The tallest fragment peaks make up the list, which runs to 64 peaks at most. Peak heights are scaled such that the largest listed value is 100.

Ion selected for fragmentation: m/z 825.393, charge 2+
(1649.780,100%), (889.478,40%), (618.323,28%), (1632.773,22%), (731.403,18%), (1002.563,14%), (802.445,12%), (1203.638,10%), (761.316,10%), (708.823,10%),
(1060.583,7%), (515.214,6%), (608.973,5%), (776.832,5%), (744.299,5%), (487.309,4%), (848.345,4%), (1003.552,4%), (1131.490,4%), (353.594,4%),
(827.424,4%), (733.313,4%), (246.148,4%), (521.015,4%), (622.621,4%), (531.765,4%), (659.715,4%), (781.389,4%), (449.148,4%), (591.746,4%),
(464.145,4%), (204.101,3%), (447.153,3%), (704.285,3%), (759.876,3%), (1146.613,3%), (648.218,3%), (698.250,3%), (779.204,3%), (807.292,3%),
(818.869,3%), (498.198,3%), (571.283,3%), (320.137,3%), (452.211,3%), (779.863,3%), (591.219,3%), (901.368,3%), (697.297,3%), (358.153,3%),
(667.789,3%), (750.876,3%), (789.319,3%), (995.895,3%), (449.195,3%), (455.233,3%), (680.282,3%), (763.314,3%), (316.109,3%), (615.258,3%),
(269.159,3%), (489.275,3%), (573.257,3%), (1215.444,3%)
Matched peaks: [(1649.78, "prec"), (889.48, "y9"), (618.32, "y6"), (731.40, "y7"), (1002.56, "y10"), (802.45, "y8"), (1203.64, "y13"), (761.32, "b8"), (848.35, "b9"), (447.15, "b4"), (759.88, "y16^2"), (1146.61, "y12"), (591.22, "b6"), (901.37, "b10-H2O"), (750.88, "y16-H2O^2"), (489.28, "y5")]
Interpretation: MGEEGSGISAIETAAAR (0.99)
Modifications: none
Calculated mass: 1648.7726 Da
Intensity explained: 57%
Source protein: 3-oxoacyl-[acyl-carrier-protein] synthase 1 (BruAb1_0866, Q57DQ2)
Protein positions: 170-186
Taxon: Brucella abortus
Cleavage: one end was not made by the enzyme
Residues whose order the peaks leave open: G2-E4, T13-R17

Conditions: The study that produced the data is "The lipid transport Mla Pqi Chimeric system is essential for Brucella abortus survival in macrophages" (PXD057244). Origin (species): Brucella abortus. The study characterises Mpc, a lipid transport complex with homology to the Mla and Pqi systems, in Brucella abortus, looking at its roles in envelope stress tolerance, macrophage survival and outer membrane vesicle lipid composition. This proteomics dataset is a Strep-tag pull-down of MpcA from a strain carrying chromosomal MpcA-StrepTag, used to identify its interaction partners. Peptides were generated by digestion with trypsin. Instrument used: timsTOF Pro.